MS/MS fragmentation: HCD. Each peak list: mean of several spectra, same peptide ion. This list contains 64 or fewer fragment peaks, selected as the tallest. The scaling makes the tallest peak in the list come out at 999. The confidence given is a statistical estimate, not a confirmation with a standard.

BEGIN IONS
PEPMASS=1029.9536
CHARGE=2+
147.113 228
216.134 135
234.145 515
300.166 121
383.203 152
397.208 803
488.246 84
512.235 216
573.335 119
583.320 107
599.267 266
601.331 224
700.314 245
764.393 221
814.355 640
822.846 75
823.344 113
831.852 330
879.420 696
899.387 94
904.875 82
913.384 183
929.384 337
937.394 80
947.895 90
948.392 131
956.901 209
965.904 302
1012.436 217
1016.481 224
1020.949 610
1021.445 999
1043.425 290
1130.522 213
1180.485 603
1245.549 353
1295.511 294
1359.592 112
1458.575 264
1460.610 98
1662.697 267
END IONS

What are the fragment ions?
147.113	y1
216.134	y2-H2O
234.145	y2
300.166	b3
383.203	b4-H2O
397.208	y3
488.246	b5
512.235	y4
573.335	a6
583.320	b6-H2O
599.267	y5
601.331	b6
700.314	y6
764.393	b7
814.355	y7
822.846	b15-H2O^2
823.344	b15-NH3^2
831.852	b15^2
879.420	b8
904.875	b16-NH3^2
913.384	b16^2
929.384	y8
937.394	y16^2
947.895	b17-H2O^2
948.392	b17-NH3^2
956.901	b17^2
965.904	y17^2
1016.481	b9
1020.949	precursor-H2O^2
1021.445	precursor-NH3^2
1043.425	y9
1130.522	b10
1180.485	y10
1245.549	b11
1295.511	y11
1359.592	b12
1458.575	y12
1662.697	b15

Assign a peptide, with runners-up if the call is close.
KGNTSLYDHNDNTSDYSK 0.99